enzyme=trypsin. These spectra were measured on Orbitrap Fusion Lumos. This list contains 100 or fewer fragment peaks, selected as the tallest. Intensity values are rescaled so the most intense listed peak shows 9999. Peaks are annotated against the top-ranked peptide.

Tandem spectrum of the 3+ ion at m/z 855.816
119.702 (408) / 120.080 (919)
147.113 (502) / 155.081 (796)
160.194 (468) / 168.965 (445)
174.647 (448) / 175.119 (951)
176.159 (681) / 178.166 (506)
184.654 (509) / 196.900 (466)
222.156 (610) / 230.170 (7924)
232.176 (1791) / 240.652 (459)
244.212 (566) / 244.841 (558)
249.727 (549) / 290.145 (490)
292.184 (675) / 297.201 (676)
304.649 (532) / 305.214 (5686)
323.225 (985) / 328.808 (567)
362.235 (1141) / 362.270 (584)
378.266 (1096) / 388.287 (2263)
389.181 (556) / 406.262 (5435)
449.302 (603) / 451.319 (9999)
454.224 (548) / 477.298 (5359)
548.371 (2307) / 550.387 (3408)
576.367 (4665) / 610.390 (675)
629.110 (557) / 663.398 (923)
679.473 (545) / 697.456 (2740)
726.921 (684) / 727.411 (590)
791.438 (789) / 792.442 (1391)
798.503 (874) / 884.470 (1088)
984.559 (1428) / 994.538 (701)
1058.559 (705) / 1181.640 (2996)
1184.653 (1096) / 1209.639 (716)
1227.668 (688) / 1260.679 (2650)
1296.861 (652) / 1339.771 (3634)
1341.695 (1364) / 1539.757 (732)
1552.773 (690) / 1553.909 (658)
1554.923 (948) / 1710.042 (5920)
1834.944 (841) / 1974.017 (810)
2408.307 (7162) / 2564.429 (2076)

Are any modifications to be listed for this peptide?
Yes, as follows: a TMTpro tag on the N-terminus, a TMTpro tag on K6 and a TMTpro tag on K15.

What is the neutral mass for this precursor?
2564.426 Da; that is (m/z − 1.00728) times 3.

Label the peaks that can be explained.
{"y1": 451.319, "y2": 550.387, "y3": 697.456, "y4": 798.503, "y6": 984.559, "y9": 1341.695, "b1": 406.262, "b2": 477.298, "b3": 576.367, "b4": 663.398, "b5": 792.442, "b7": 1339.771, "b8^2": 727.411, "b9^2": 791.438, "b11^2": 884.470, "y8-17": 1209.639, "a1": 378.266, "a2": 449.302, "a3": 548.371, "imm F": 120.080, "tag ion": 305.214}

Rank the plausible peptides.
(+304.21)-TAVSEK(+304.21)DNQEGTFVK(+304.21) 99%

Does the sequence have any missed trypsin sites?
Number missed: 1, directly after K6.